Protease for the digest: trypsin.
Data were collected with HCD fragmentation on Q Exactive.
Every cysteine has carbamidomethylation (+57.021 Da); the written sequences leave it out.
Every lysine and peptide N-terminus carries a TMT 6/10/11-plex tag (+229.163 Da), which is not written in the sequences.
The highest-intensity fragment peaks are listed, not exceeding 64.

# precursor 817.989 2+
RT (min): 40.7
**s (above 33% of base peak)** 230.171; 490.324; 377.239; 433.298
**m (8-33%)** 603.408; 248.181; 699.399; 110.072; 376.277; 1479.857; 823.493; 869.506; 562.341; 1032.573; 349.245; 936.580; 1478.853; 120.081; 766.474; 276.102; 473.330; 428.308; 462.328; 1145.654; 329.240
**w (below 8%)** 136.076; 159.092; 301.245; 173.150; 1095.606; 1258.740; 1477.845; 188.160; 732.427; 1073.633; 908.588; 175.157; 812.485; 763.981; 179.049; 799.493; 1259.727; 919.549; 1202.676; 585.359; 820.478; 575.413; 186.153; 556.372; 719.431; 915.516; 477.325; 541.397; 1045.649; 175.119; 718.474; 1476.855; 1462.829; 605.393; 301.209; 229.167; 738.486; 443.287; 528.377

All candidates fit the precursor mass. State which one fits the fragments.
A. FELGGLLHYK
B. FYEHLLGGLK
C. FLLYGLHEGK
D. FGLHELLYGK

(C)
b and y ion matches: 3 for A, 5 for B, 17 for C and 5 for D.

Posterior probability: 99%
Fragment matches: imm. H at 110.07; imm. F at 120.08; imm. Y at 136.08; tag ion at 230.17; a1 at 349.25; y1 at 376.28; b1 at 377.24; y2 at 433.30; a2 at 462.33; b2 at 490.32; y3 at 562.34; a3 at 575.41; b3 at 603.41; y4 at 699.40; b4 at 766.47; y5 at 812.49; b5 at 823.49; y6 at 869.51; a6 at 908.59; b6 at 936.58; y7 at 1032.57; a7 at 1045.65; b7 at 1073.63; y8 at 1145.65; b8 at 1202.68; y9 at 1258.74